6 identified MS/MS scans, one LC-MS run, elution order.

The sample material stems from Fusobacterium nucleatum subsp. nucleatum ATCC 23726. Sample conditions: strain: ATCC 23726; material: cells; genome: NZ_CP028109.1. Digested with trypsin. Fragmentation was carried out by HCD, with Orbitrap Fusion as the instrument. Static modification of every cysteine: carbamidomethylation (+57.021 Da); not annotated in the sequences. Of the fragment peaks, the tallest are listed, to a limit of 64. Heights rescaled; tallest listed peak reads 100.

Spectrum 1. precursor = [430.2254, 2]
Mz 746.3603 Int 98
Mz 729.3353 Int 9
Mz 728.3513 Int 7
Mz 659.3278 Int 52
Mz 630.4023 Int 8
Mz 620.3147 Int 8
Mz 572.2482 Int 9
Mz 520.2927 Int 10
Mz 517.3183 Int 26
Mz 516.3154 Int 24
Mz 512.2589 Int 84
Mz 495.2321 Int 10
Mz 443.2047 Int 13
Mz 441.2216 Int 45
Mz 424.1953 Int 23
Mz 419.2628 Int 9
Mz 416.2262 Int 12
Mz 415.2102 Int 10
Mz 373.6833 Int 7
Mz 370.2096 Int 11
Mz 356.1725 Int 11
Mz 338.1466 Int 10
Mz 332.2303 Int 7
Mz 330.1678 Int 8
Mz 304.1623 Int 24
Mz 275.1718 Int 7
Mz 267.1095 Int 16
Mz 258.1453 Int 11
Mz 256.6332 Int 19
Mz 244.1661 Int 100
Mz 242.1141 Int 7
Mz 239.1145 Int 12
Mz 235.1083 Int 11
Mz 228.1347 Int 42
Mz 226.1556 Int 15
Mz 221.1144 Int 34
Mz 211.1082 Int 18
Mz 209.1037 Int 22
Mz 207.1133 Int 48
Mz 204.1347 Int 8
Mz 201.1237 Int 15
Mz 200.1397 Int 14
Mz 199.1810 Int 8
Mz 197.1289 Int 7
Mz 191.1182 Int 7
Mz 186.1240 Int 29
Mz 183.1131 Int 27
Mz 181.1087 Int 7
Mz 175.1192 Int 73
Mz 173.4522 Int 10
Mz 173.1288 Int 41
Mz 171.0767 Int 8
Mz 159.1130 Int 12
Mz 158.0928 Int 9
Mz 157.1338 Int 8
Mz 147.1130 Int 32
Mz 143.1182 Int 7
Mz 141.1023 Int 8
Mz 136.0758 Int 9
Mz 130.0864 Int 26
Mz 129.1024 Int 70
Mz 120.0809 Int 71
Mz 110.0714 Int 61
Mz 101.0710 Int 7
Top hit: ISFAHER 0.99
Error: +1.7 ppm
Observed mass: 858.436 Da
Order not fixed by the main ion series: none
Fragment ions:
y1: 175.12
y2: 304.16
y3: 441.22
y4: 512.26
y4^2: 256.63
y5: 659.33
y5^2: 330.17
y6: 746.36
y6^2: 373.68
b2: 201.12
y1-NH3: 158.09
y3-NH3: 424.20
y4-NH3: 495.23
y6-H2O: 728.35
y6-NH3: 729.34
b2-H2O: 183.11
a2: 173.13
AH-CO internal: 181.11
SF-CO internal: 207.11
AH internal: 209.10
SF internal: 235.11
HE-CO internal: 239.11
HE internal: 267.11
AHE internal: 338.15
FAH internal: 356.17
SFAH internal: 443.20
imm H: 110.07
imm F: 120.08

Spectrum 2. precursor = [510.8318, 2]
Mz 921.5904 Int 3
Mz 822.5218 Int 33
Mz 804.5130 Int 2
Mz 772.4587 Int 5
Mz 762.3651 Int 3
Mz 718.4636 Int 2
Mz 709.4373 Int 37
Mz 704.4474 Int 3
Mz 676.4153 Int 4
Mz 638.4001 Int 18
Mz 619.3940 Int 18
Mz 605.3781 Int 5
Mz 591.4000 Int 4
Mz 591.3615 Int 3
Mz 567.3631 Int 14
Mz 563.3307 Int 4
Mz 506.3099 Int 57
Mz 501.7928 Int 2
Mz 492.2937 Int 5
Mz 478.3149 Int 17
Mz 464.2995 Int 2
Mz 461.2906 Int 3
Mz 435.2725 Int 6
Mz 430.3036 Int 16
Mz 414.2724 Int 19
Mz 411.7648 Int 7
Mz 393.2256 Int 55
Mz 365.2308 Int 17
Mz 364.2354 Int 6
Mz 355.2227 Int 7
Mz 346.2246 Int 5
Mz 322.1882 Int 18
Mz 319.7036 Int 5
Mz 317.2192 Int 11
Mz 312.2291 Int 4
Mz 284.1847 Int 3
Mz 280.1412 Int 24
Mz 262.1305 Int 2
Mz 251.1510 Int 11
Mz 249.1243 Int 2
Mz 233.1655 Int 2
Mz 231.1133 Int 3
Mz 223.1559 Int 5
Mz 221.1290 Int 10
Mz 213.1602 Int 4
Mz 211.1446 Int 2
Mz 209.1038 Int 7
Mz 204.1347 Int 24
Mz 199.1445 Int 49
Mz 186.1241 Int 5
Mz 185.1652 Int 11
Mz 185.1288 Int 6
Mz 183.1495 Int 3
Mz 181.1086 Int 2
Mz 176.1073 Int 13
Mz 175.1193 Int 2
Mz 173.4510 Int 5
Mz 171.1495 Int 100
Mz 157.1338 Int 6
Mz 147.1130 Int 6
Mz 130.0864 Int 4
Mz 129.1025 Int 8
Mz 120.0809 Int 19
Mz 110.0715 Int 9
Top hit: VVIAAHLIGK 0.99
Error: -0.1 ppm
Observed mass: 1019.649 Da
Order not fixed by the main ion series: none
Fragment ions:
y1: 147.11
y2: 204.13
y3: 317.22
y4: 430.30
y5: 567.36
y5^2: 284.18
y6: 638.40
y6^2: 319.70
y7: 709.44
y7^2: 355.22
y8: 822.52
y8^2: 411.76
y9: 921.59
b2: 199.14
b3: 312.23
b6: 591.36
b7: 704.45
y1-H2O: 129.10
y1-NH3: 130.09
y2-H2O: 186.12
a2: 171.15
IA-CO internal: 157.13
AH-CO internal: 181.11
IA internal: 185.13
VI-CO internal: 185.17
AH internal: 209.10
VI internal: 213.16
HL-CO internal: 223.16
HL internal: 251.15
AAH internal: 280.14
AHL internal: 322.19
HLI internal: 364.24
IAAH internal: 393.23
AHLI internal: 435.27
imm H: 110.07

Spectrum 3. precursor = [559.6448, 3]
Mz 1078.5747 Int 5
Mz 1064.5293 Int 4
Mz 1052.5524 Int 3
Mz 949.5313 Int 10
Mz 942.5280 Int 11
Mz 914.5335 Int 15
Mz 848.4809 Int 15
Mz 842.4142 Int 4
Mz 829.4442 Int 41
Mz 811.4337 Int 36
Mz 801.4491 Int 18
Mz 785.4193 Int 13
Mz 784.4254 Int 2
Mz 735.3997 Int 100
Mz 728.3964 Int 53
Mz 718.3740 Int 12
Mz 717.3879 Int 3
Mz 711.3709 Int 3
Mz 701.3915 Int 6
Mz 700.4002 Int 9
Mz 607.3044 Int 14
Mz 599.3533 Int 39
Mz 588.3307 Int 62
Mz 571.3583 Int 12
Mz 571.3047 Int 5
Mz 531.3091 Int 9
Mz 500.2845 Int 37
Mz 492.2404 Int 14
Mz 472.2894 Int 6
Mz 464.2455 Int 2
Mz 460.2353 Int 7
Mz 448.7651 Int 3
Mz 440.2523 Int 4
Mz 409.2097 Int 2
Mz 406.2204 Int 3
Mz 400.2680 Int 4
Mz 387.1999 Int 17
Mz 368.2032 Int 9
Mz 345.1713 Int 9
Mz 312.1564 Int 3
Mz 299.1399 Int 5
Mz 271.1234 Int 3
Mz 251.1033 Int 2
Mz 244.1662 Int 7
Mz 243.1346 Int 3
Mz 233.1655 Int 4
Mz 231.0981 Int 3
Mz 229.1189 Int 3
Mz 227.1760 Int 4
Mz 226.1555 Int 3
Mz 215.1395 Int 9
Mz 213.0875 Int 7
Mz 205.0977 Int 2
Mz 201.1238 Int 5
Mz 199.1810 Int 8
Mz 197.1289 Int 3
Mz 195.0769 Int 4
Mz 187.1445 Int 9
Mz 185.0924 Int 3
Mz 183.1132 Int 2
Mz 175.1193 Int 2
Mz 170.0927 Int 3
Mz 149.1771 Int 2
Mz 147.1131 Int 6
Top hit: RTEIVETIFGMRPK 0.99
Error: +2.7 ppm
Observed mass: 1675.913 Da
Order not fixed by the main ion series: R1-E3
Fragment ions:
y1: 147.11
y2: 244.17
y3: 400.27
y4: 531.31
y5: 588.33
y6: 735.40
y6^2: 368.20
y7: 848.48
y8: 949.53
y9: 1078.57
b3: 387.20
b4: 500.28
b5: 599.35
b6: 728.40
b7: 829.44
b8: 942.53
b12^2: 717.39
y2-H2O: 226.16
y5-NH3: 571.30
y6-NH3: 718.37
b6-NH3: 711.37
b7-H2O: 811.43
b7-H2O^2: 406.22
a4: 472.29
a5: 571.36
a6: 700.40
a7: 801.45
a8: 914.53
TI-CO internal: 187.14
TI-H2O internal: 197.13
VE-CO internal: 201.12
FG internal: 205.10
TE-H2O internal: 213.09
TI internal: 215.14
VE internal: 229.12
TE internal: 231.10
EI internal: 243.13
GMR internal: 345.17
FGMR internal: 492.24

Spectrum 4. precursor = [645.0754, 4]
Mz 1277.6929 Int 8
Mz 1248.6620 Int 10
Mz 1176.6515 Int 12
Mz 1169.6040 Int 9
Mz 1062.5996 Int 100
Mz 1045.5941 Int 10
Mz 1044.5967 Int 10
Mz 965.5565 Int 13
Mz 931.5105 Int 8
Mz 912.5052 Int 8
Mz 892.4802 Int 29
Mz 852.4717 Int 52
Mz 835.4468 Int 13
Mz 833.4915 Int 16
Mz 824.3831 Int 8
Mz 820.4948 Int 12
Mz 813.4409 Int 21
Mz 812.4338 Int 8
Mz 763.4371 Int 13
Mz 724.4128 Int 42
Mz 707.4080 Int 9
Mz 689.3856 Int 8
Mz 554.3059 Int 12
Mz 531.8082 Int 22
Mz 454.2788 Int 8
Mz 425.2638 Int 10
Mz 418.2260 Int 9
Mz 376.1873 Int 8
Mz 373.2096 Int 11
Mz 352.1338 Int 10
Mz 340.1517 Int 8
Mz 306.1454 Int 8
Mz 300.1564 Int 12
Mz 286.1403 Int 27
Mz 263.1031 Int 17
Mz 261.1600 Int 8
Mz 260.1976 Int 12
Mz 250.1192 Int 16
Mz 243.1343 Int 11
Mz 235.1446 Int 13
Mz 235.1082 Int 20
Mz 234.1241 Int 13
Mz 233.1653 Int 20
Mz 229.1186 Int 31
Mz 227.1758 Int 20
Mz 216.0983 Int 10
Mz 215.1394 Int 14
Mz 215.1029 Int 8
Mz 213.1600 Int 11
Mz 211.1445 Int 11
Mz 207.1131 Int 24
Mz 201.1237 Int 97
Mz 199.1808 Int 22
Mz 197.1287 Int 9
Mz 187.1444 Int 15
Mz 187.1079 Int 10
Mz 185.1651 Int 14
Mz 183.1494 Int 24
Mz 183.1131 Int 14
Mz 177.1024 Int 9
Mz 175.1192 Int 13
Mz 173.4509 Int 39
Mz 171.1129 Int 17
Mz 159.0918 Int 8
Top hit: IGMYVDTSGVNYTNPIQGLEHLR 0.90
Error: +1.2 ppm
Observed mass: 2576.272 Da
Order not fixed by the main ion series: I1-G2, M3-Y12, G18-L19, H21-L22
Fragment ions:
y1: 175.12
y3: 425.26
y4: 554.31
y6: 724.41
y7: 852.47
y8: 965.56
y9: 1062.60
y9^2: 531.81
y10: 1176.65
y11: 1277.69
b2: 171.11
y7-NH3: 835.45
y7-NH3^2: 418.23
y9-H2O: 1044.60
GLE internal: 300.16
GMY internal: 352.13
y9-H2O iso1: 1045.59

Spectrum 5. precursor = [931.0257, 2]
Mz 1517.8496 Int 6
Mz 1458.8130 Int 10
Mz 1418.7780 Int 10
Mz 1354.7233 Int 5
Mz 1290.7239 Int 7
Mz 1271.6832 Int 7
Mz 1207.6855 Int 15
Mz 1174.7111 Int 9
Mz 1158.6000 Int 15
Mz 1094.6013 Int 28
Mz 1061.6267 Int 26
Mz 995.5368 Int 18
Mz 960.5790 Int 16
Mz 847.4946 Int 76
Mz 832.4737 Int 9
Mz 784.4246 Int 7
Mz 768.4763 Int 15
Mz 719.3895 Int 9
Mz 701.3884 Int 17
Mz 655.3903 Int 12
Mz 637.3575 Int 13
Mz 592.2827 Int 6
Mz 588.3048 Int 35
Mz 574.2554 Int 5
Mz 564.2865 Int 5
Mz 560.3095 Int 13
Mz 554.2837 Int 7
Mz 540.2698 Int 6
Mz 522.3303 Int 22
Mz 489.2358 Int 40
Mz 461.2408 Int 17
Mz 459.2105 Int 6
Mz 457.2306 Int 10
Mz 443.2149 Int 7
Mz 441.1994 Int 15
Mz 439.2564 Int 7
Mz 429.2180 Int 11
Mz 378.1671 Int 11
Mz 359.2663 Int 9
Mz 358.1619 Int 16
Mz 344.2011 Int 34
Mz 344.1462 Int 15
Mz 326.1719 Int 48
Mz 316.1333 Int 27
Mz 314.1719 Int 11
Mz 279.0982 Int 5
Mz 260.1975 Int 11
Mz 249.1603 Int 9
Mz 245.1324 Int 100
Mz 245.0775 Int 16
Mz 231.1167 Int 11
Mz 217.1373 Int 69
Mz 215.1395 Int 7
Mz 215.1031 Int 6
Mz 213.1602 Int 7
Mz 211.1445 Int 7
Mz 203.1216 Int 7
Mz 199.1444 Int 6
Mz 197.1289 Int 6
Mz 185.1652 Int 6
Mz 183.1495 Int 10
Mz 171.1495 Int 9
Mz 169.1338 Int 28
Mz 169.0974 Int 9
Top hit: IMVVDEITLPIDYVIK 0.99
Error: +2.7 ppm
Observed mass: 1860.037 Da
Order not fixed by the main ion series: I1-M2, D5-E6, P10-I11, I15-K16
Fragment ions:
y2: 260.20
y3: 359.27
y4: 522.33
y5: 637.36
y7: 847.49
y8: 960.58
y9: 1061.63
y10: 1174.71
y12: 1418.78
y13: 1517.85
b2: 245.13
b3: 344.20
a2: 217.14
VV-CO internal: 171.15
LP-CO internal: 183.15
VI-CO internal: 185.17
IT-H2O internal: 197.13
VV internal: 199.14
MV-CO internal: 203.12
LP internal: 211.14
VI internal: 213.16
VD internal: 215.10
IT internal: 215.14
MV internal: 231.12
DE internal: 245.08
DY internal: 279.10
VVD internal: 314.17
PID internal: 326.17
VDE internal: 344.15
DEI internal: 358.16
DYV internal: 378.17
LPID internal: 439.26
VVDE internal: 443.21
VDEI internal: 457.23
DEIT internal: 459.21
PIDY internal: 489.24
PIDYV internal: 588.30
PIDYVI internal: 701.39

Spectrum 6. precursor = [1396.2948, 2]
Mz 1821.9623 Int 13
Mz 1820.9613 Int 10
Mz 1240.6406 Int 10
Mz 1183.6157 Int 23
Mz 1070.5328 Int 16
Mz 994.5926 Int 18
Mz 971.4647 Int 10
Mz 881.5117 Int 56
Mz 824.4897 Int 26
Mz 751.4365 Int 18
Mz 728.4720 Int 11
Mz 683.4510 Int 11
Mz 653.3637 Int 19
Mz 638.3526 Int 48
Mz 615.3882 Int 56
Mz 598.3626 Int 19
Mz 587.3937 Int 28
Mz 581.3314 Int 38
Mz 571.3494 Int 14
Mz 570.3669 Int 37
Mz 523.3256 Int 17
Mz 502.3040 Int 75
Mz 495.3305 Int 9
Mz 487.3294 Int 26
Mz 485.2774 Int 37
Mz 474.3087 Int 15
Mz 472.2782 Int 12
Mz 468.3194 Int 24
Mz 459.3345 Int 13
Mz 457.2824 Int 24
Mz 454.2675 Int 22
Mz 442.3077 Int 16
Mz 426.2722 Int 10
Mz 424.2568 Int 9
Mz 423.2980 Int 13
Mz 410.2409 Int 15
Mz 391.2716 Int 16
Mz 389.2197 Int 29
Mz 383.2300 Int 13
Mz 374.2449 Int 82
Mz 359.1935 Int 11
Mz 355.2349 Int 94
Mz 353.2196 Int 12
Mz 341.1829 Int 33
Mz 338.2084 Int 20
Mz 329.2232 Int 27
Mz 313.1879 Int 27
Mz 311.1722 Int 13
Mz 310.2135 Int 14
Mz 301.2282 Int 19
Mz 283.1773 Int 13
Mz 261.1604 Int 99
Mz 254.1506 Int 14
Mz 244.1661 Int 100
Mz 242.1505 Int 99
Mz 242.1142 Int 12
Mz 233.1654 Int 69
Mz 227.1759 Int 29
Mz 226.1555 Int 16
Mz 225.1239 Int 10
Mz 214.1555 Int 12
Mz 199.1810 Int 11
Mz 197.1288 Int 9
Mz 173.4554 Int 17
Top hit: FILQLLPSGVLQAGTCVIGPGVVIDPK 0.90
Error: +1.2 ppm
Observed mass: 2790.575 Da
Order not fixed by the main ion series: F1-I2, P7-V17, P20-V22, P26-K27
Fragment ions:
y2: 244.17
y3: 359.19
y4: 472.28
y5: 571.35
y8: 824.49
y9: 881.51
y10: 994.59
b2: 261.16
b3: 374.24
b4: 502.30
b5: 615.39
b6: 728.47
y2-H2O: 226.16
y3-H2O: 341.18
y4-H2O: 454.27
b4-NH3: 485.28
b5-NH3: 598.36
a2: 233.17
a4: 474.31
a5: 587.39
IL-CO internal: 199.18
LQ-CO internal: 214.16
IL internal: 227.18
PSG internal: 242.11
LQ internal: 242.15
PGV internal: 254.15
GPGV internal: 311.17
LQA internal: 313.19
PGVV internal: 353.22
ILQ internal: 355.23
ILQL internal: 468.32
PGVVID internal: 581.33